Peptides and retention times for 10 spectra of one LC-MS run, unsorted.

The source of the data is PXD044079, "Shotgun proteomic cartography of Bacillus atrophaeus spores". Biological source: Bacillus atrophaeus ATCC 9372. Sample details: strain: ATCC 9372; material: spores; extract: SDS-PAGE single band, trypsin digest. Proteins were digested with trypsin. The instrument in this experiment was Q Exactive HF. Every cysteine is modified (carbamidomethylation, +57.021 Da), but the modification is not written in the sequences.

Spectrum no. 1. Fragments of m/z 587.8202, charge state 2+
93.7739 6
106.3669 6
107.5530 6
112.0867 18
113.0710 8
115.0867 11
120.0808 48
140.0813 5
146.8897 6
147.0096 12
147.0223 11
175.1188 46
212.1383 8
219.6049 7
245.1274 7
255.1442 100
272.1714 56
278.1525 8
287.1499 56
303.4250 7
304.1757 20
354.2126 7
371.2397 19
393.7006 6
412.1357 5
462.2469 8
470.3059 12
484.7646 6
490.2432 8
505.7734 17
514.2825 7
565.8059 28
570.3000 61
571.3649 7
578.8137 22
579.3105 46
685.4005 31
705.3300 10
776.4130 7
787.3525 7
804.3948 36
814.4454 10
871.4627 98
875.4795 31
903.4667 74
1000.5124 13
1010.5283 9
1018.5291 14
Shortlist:
#1 FRGENTVVPR | secure
Matched peaks:
m/z 112.0867: imm. R-NH3
m/z 120.0808: imm. F
m/z 175.1188: y1+
m/z 255.1442: y2-NH3+
m/z 272.1714: y2+
m/z 287.1499: b2-NH3+
m/z 304.1757: b2+
m/z 354.2126: y3-NH3+
m/z 371.2397: y3+
m/z 393.7006: b7-H2O++
m/z 462.2469: a4+
m/z 470.3059: y4+
m/z 490.2432: b4+
m/z 505.7734: y9-NH3++
m/z 514.2825: y9++
m/z 571.3649: y5+
m/z 578.8137: p-H2O++
m/z 579.3105: p-NH3++
m/z 685.4005: y6+
m/z 705.3300: b6+
m/z 804.3948: b7+
m/z 814.4454: y7+
m/z 871.4627: y8+
m/z 903.4667: b8+
m/z 1000.5124: b9+
m/z 1010.5283: y9-NH3+
Recorded at 34.1 min

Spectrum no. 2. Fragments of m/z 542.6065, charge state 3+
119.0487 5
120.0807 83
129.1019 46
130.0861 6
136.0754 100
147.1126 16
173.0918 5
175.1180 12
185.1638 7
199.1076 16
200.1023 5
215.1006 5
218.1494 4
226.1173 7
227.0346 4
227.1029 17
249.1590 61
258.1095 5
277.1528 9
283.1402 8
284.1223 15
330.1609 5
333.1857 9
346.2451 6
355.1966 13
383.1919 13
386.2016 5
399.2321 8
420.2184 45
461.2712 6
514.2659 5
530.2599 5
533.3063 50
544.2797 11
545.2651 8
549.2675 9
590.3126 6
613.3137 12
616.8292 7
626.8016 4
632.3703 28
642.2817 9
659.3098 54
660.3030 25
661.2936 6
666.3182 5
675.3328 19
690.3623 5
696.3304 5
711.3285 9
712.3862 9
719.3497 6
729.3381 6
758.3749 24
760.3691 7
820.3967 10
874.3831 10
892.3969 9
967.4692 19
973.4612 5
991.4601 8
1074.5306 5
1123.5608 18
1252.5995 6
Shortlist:
#1 YIPEGVFTEEDAKK | secure
Matched peaks:
m/z 120.0807: imm. F
m/z 129.1019: y1-H2O+
m/z 130.0861: y1-NH3+
m/z 136.0754: imm. Y
m/z 147.1126: y1+
m/z 249.1590: a2+
m/z 277.1528: b2+
m/z 284.1223: internal PEG
m/z 346.2451: y3+
m/z 383.1919: internal PEGV
m/z 461.2712: y4+
m/z 530.2599: internal PEGVF
m/z 590.3126: y5+
m/z 626.8016: y11++
m/z 666.3182: y12-H2O++
m/z 675.3328: y12++
m/z 719.3497: y6+
m/z 820.3967: y7+
m/z 967.4692: y8+
m/z 1123.5608: y10+
m/z 1252.5995: y11+
Further peaks fit a co-eluting peptide: EAEDKGVYVVISTGR, 3+, precursor 541.62. Ions: y1+ 175.1180, y3+ 333.1857, y4+ 420.2184, y5+ 533.3063, y6+ 632.3703, b7+ 729.3381, b8+ 892.3969
Recorded at 66.4 min

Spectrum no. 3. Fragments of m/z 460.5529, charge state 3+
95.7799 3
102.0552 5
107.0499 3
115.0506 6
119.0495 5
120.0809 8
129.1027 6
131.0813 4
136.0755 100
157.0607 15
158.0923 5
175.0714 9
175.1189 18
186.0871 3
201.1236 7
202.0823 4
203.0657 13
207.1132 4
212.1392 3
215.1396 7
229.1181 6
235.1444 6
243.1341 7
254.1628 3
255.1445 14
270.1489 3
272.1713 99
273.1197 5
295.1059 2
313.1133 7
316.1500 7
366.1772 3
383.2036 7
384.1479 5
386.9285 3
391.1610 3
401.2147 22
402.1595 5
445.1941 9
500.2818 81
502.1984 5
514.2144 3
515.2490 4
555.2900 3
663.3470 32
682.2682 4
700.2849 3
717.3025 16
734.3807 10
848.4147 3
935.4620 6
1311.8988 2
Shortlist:
#1 SDIESNAYVEPR | secure
Matched peaks:
m/z 102.0552: imm. E
m/z 136.0755: imm. Y
m/z 158.0923: y1-NH3+
m/z 175.0714: a2+
m/z 175.1189: y1+
m/z 186.0871: internal NA
m/z 201.1236: internal DI-CO
m/z 202.0823: internal SN
m/z 203.0657: b2+
m/z 215.1396: internal IE-CO
m/z 229.1181: internal DI
m/z 243.1341: internal IE
m/z 254.1628: y2-H2O+
m/z 255.1445: y2-NH3+
m/z 272.1713: y2+
m/z 273.1197: internal SNA
m/z 316.1500: b3+
m/z 383.2036: y3-H2O+
m/z 401.2147: y3+
m/z 402.1595: internal ESNA
m/z 445.1941: b4+
m/z 500.2818: y4+
m/z 514.2144: b5-H2O+
m/z 663.3470: y5+
m/z 700.2849: b7-NH3+
m/z 717.3025: b7+
m/z 734.3807: y6+
m/z 848.4147: y7+
m/z 935.4620: y8+
Recorded at 55.4 min

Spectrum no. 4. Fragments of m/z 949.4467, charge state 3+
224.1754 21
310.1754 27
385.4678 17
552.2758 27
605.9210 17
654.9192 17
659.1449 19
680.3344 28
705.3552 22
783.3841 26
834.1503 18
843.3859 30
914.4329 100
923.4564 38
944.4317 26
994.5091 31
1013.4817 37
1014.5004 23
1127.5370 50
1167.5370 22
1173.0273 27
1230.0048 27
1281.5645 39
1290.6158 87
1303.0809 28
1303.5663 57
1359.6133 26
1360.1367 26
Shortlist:
#1 KIFNSDAFNEDFKYNVAYQNQYK | probable
Matched peaks:
m/z 224.1754: b2-H2O+
m/z 310.1754: y2+
m/z 552.2758: y4+
m/z 680.3344: y5+
m/z 705.3552: b6+
m/z 783.3841: y12++
m/z 843.3859: y6+
m/z 914.4329: y7+
m/z 923.4564: b8+
m/z 1127.5370: y9+
m/z 1281.5645: b11+
m/z 1290.6158: y10+
m/z 1303.0809: y21++
m/z 1359.6133: y22++
Recorded at 88.8 min

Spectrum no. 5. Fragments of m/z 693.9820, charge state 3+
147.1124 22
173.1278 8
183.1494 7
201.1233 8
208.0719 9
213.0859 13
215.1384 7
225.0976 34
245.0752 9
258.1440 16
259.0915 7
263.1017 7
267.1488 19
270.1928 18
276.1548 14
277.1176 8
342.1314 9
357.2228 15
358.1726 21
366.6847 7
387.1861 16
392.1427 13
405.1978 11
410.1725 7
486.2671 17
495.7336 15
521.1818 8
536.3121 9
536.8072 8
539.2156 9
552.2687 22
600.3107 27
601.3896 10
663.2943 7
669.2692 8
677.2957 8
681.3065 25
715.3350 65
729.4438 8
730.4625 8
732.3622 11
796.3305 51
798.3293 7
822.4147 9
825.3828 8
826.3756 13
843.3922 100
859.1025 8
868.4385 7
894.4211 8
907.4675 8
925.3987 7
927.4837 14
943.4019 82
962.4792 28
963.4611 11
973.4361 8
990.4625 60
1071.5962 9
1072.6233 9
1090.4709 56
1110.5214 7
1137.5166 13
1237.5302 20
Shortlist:
#1 RLSENDQFFFDEFEEK | secure
Matched peaks:
m/z 147.1124: y1+
m/z 173.1278: internal LS-CO
m/z 201.1233: internal LS
m/z 245.0752: internal DE
m/z 258.1440: y2-H2O+
m/z 259.0915: internal EE
m/z 263.1017: internal FD
m/z 270.1928: b2+
m/z 276.1548: y2+
m/z 277.1176: internal EF
m/z 357.2228: b3+
m/z 358.1726: b6++
m/z 387.1861: y3-H2O+
m/z 392.1427: internal FDE
m/z 405.1978: y3+
m/z 410.1725: internal FFD
m/z 486.2671: b4+
m/z 495.7336: b8++
m/z 539.2156: internal FFDE
m/z 552.2687: y4+
m/z 600.3107: b5+
m/z 663.2943: y5-H2O+
m/z 681.3065: y5+
m/z 715.3350: b6+
m/z 796.3305: y6+
m/z 825.3828: b7-H2O+
m/z 826.3756: b7-NH3+
m/z 843.3922: b7+
m/z 925.3987: y7-H2O+
m/z 943.4019: y7+
m/z 973.4361: b8-NH3+
m/z 990.4625: b8+
m/z 1090.4709: y8+
m/z 1137.5166: b9+
m/z 1237.5302: y9+
Recorded at 104.6 min

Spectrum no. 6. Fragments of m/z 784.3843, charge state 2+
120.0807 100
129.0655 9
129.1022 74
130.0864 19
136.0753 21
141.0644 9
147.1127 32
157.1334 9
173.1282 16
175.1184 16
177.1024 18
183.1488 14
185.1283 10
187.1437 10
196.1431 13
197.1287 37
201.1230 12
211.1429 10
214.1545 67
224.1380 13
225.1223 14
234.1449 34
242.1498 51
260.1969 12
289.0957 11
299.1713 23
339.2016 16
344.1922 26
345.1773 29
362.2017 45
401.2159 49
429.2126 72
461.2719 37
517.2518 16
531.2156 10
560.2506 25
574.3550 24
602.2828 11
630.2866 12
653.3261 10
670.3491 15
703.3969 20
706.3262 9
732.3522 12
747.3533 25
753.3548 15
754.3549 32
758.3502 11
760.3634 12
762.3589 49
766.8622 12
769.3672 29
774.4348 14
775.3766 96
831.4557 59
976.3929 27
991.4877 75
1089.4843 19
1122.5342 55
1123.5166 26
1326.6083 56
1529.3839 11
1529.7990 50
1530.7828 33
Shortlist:
#1 QLGFMCGAELVQSK | secure
Matched peaks:
m/z 120.0807: imm. F
m/z 129.0655: internal GA
m/z 129.1022: y1-H2O+
m/z 130.0864: y1-NH3+
m/z 147.1127: y1+
m/z 214.1545: a2+
m/z 224.1380: b2-H2O+
m/z 225.1223: b2-NH3+
m/z 234.1449: y2+
m/z 242.1498: b2+
m/z 289.0957: internal CGA
m/z 299.1713: b3+
m/z 344.1922: y3-H2O+
m/z 345.1773: y3-NH3+
m/z 362.2017: y3+
m/z 429.2126: b4-NH3+
m/z 461.2719: y4+
m/z 560.2506: b5-NH3+
m/z 574.3550: y5+
m/z 703.3969: y6+
m/z 774.4348: y7+
m/z 775.3766: p-H2O++
m/z 831.4557: y8+
m/z 976.3929: b9-H2O+
m/z 991.4877: y9+
m/z 1089.4843: b10-H2O+
m/z 1122.5342: y10+
m/z 1326.6083: y12+
Recorded at 96.9 min

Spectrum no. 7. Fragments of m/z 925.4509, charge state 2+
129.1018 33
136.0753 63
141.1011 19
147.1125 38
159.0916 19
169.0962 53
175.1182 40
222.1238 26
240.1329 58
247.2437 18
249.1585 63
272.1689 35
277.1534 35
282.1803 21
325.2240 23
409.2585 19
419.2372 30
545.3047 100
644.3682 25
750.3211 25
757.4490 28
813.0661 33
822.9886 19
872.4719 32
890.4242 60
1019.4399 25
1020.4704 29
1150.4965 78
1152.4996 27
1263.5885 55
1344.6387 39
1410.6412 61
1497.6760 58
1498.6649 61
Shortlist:
#1 APALSFLMENGHYFPR | probable
Matched peaks:
m/z 136.0753: imm. Y
m/z 141.1011: a2+
m/z 169.0962: b2+
m/z 175.1182: y1+
m/z 222.1238: b3-H2O+
m/z 240.1329: b3+
m/z 272.1689: y2+
m/z 282.1803: internal PAL
m/z 419.2372: y3+
m/z 890.4242: y7+
m/z 1150.4965: y9+
m/z 1263.5885: y10+
m/z 1410.6412: y11+
m/z 1497.6760: y12+
Recorded at 106.1 min

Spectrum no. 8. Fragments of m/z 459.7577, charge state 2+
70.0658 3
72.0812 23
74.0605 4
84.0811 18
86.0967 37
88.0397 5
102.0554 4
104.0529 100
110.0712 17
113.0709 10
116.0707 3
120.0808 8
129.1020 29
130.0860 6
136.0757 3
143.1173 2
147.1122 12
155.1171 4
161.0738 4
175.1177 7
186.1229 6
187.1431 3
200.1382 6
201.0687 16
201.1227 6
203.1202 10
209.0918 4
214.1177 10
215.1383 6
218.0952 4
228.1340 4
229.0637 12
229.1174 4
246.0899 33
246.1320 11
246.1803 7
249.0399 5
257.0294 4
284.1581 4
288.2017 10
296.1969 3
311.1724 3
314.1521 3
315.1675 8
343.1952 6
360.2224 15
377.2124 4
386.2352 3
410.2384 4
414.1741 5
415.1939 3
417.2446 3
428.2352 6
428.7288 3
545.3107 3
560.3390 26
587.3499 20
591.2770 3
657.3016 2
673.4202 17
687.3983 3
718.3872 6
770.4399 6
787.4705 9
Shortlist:
#1 MNLTVNVK | secure
Matched peaks:
m/z 72.0812: imm. V
m/z 74.0605: imm. T
m/z 84.0811: imm. K-NH3
m/z 86.0967: imm. L/I
m/z 104.0529: imm. M
m/z 129.1020: y1-H2O+
m/z 130.0860: y1-NH3+
m/z 147.1122: y1+
m/z 186.1229: internal VN-CO
m/z 187.1431: internal LT-CO
m/z 200.1382: internal NL-CO
m/z 201.1227: internal TV
m/z 214.1177: internal VN
m/z 215.1383: internal LT
m/z 218.0952: a2+
m/z 228.1340: internal NL
m/z 229.0637: b2-NH3+
m/z 246.0899: b2+
m/z 246.1803: y2+
m/z 315.1675: internal TVN
m/z 343.1952: y3-NH3+
m/z 360.2224: y3+
m/z 560.3390: y5+
m/z 673.4202: y6+
m/z 770.4399: y7-NH3+
m/z 787.4705: y7+
Further peaks fit a co-eluting peptide: DKFEHMGIEIR, 3+, precursor 458.90. Ions: y1+ 175.1177, y2+ 288.2017, y3+ 417.2446, y5+ 587.3499, b5+ 657.3016, y6+ 718.3872
Recorded at 59.8 min

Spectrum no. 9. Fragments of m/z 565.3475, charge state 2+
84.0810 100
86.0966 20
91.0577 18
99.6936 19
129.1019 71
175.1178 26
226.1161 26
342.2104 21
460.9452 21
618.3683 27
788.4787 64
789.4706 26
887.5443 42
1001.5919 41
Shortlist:
#1 KNVGLALMKR | secure
Matched peaks:
m/z 84.0810: imm. K-NH3
m/z 86.0966: imm. L/I
m/z 175.1178: y1+
m/z 226.1161: b2-NH3+
m/z 342.2104: b3+
m/z 618.3683: y5+
m/z 788.4787: y7+
m/z 887.5443: y8+
m/z 1001.5919: y9+
Recorded at 34.7 min

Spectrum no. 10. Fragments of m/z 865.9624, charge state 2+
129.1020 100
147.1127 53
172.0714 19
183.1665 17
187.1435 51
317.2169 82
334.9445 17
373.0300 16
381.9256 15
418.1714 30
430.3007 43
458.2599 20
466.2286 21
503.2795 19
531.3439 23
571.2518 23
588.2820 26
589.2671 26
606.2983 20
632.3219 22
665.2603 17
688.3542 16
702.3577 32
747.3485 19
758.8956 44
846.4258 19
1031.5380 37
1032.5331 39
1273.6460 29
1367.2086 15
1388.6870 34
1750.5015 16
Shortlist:
#1 TLKDLEGKVDEEQVK | secure
Matched peaks:
m/z 129.1020: y1-H2O+
m/z 147.1127: y1+
m/z 187.1435: a2+
m/z 458.2599: b4+
m/z 503.2795: y4+
m/z 632.3219: y5+
m/z 747.3485: y6+
m/z 758.8956: y13++
m/z 846.4258: y7+
m/z 1031.5380: y9+
m/z 1032.5331: y9+ M+1
m/z 1273.6460: y11+
m/z 1388.6870: y12+
Recorded at 54.6 min